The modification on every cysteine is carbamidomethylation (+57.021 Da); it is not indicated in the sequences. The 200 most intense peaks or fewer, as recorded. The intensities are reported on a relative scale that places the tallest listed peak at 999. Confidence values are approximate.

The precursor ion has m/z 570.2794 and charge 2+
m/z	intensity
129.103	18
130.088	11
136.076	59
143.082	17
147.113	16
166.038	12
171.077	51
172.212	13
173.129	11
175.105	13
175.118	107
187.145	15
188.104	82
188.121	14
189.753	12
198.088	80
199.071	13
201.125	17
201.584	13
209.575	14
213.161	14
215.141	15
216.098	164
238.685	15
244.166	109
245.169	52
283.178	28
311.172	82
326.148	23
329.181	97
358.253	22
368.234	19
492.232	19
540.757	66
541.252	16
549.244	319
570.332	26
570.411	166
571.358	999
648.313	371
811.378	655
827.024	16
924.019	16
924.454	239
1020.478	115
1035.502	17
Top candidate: NTLYVGAMDR (prob. 99%)
Formula: C48H78N14O16S; Calculated monoisotopic mass: 1138.5441 Da; Error: +0.1 ppm; Explained intensity: 54%; Cleavages seen: 5 of 9; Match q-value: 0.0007; Precursor neutral mass: 1138.544 Da; Order not fixed by the main ion series: N1-T2, G6-D9
Fragment annotation: y(1) at 175.118, y(5) at 549.244, y(6) at 648.313, y(7) at 811.378, y(8) at 924.454, b(2) at 216.098, b(3) at 329.181, b(2)-H2O at 198.088, b(2)-NH3 at 199.071, b(3)-H2O at 311.172, a(2) at 188.104, int(TL-CO) at 187.145, int(TL) at 215.141, immonium Y at 136.076

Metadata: The study covers Spodoptera frugiperda and Trichoplusia ni. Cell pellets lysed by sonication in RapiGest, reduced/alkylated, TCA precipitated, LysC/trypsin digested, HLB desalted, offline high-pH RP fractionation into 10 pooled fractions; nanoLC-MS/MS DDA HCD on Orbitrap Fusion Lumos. Sample conditions: strain: High Five; material: cells; extract: tryptic peptides, high pH reversed-phase prefractionated; method: MaxQuant Andromeda peak list, HCD FTMS. The peptides come from proteins digested with trypsin. Multiply charged fragments may be listed at their singly charged m/z, since the data were charge-deconvoluted.